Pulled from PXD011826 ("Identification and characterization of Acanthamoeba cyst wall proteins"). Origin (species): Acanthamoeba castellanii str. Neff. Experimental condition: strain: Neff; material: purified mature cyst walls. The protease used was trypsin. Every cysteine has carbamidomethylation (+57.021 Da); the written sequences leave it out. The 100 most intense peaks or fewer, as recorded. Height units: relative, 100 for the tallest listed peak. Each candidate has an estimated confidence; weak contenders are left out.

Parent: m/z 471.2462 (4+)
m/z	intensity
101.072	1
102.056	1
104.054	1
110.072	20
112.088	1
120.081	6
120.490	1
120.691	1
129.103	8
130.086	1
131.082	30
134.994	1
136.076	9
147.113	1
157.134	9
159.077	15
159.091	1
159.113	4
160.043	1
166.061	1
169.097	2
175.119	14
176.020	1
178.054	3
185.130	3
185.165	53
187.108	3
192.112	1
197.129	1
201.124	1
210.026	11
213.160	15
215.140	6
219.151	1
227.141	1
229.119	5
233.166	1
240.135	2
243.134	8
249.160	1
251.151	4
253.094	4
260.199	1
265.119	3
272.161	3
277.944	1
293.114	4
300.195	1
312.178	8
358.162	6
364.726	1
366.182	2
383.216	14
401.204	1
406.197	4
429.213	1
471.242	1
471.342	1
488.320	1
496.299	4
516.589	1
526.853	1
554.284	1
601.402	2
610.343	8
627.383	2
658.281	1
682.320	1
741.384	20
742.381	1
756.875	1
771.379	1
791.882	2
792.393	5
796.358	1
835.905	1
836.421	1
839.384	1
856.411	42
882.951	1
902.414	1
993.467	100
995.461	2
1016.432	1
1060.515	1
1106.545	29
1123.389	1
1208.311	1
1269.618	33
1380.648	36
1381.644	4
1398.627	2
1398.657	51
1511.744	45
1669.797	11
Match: IVSAIEYLHDMNIAHR [confident]
Elemental formula: C83H132N24O24S
Monoisotopic mass: 1880.9567 Da
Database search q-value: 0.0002
Protein: Protein serine/threonine kinase (ACA1_139540, L8GMM0)
Protein positions: 117-132
Species: Acanthamoeba castellanii
Order not shown by the fragments: I1-V2
Peak identities: 993.47: y8, 185.17: a2, 1398.66: y11, 1511.74: y12, 856.41: y7, 1380.65: y11-H2O, 1269.62: y10, 131.08: int SA-CO, 1106.55: y9, 110.07: imm(H), 741.38: y6, 213.16: b2, 159.08: int SA, 383.22: y3, 175.12: y1, 136.08: imm(Y), 157.13: int AI-CO, 243.13: int IE, 312.18: y2, 610.34: y5, 215.14: int IE-CO, 253.09: int HD, 159.11: int VS-CO, 496.30: y4, 293.11: int EY, 251.15: int LH, 1381.64: y11-H2O M+1, 406.20: int IEY, 265.12: int EY-CO, 185.13: int AI, 187.11: int VS, 272.16: int SAI, 169.10: int VS-H2O, 401.20: int SAIE, 104.05: imm(M), 839.38: y7-NH3, 300.20: b3, 112.09: imm(R-NH3), 102.06: imm(E), 192.11: y3^2, 742.38: y6 M+1